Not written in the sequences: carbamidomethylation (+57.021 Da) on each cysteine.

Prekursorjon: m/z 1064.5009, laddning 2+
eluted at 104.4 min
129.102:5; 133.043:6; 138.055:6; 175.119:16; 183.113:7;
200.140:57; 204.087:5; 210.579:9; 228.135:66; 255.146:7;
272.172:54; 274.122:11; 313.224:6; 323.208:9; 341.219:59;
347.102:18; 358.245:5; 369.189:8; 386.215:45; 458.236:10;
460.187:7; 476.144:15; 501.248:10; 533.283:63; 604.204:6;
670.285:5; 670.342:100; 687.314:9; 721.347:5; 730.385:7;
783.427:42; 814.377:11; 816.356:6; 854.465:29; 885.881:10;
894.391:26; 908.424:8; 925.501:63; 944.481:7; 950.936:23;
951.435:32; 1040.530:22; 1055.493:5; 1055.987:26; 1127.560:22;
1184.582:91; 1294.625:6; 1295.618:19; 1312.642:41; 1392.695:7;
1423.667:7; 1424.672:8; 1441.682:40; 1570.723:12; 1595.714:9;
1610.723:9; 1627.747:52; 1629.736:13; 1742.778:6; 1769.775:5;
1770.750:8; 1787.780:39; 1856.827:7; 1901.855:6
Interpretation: NLLCGEEQGSDAALHFNPR
Match probability: 99%
Mods: only the fixed ones | Intensity explained: 92% | From protein: Galectin-7 (LGALS7, P47929) | Organism: Homo sapiens | Neutral mass: 2126.987 Da | Order not fixed by the main ion series: N1-L2
Identified fragments: 133.043 (imm(C(cam))), 175.119 (y(1)), 200.140 (a(2)), 228.135 (b(2)), 255.146 (y(2)-NH3), 272.172 (y(2)), 274.122 (internal LC), 313.224 (a(3)), 323.208 (b(3)-H2O), 341.219 (b(3)), 347.102 (internal CGE), 369.189 (y(3)-NH3), 386.215 (y(3)), 460.187 (internal LCGE), 476.144 (internal CGEE), 501.248 (b(4)), 533.283 (y(4)), 670.285 (b(6)-NH3), 670.342 (y(5)), 687.314 (b(6)), 721.347 (y(13)(2+)), 783.427 (y(6)), 814.377 (y(15)(2+)), 816.356 (b(7)), 854.465 (y(7)), 885.881 (y(16)-NH3(2+)), 894.391 (y(16)(2+)), 925.501 (y(8)), 950.936 (y(17)(2+)), 951.435 (y(17)(2+)+i), 1040.530 (y(9)), 1055.493 (precursor-H2O(2+)), 1055.987 (precursor-NH3(2+)), 1127.560 (y(10)), 1184.582 (y(11)), 1294.625 (y(12)-H2O), 1295.618 (y(12)-NH3), 1312.642 (y(12)), 1423.667 (y(13)-H2O), 1424.672 (y(13)-H2O+i), 1441.682 (y(13)), 1570.723 (y(14)), 1595.714 (b(15)), 1610.723 (y(15)-NH3), 1627.747 (y(15)), 1742.778 (b(16)), 1769.775 (y(16)-H2O), 1770.750 (y(16)-NH3), 1787.780 (y(16)), 1856.827 (b(17))

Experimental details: Species of origin: Homo sapiens. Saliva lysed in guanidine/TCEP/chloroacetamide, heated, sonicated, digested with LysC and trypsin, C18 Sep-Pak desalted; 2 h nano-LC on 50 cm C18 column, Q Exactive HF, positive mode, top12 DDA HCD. Conditions of this sample: material: stimulated saliva; extract: LysC and trypsin digest; method: nano-LC C18 reversed phase, Q Exactive HF, top12 DDA HCD. The peptide ions were fragmented by HCD.